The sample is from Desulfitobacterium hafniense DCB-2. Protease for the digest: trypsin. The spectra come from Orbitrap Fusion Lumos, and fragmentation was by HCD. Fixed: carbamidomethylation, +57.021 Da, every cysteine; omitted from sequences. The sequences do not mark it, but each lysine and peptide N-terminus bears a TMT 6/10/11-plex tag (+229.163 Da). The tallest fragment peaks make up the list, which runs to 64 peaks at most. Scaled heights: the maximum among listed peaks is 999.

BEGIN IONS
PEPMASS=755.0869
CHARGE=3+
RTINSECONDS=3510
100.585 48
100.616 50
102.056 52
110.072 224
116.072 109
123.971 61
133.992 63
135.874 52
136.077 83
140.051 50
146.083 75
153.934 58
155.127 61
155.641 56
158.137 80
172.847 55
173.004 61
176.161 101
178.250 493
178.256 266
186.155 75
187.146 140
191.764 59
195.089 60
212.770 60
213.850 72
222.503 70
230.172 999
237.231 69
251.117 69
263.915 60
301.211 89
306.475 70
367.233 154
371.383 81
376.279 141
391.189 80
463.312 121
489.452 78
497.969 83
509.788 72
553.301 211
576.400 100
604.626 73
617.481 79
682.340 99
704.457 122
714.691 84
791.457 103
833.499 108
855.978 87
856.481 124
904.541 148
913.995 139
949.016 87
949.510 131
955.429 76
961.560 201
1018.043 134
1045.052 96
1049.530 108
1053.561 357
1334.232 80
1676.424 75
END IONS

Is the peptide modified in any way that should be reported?
Modifications to report: none.

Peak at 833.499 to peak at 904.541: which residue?
The separation is 71.042, consistent with alanine (A) at residue mass 71.037.

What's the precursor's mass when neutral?
Take the m/z, subtract 1.00728, multiply what remains by 3, and you get 2262.239 Da.

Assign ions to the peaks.
y1+ +K at 376.279, y2+ +S at 463.312, y3+ +L at 576.400, y5+ +GA at 704.457, y6+ +E at 833.499, y7+ +A at 904.541, y8+ +G at 961.560, y13++ at 791.457, y14++ +E at 855.978, y16++ +AD at 949.016, b1+ +H at 367.233, b3+ +AD at 553.301, b4+ +E at 682.340, b7-NH3+ at 1049.530, E immonium at 102.056, H immonium at 110.072, intact tag at 230.172, y14++ iso1 at 856.481, y16++ iso1 at 949.510

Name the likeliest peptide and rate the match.
1. HADEVERVHGAEGALSK (99%)

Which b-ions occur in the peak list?
b1, b3 and b4.

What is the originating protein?
D-lactate dehydrogenase (Cytochrome) (Dhaf_4382, B8FVI5), residues 387 to 403.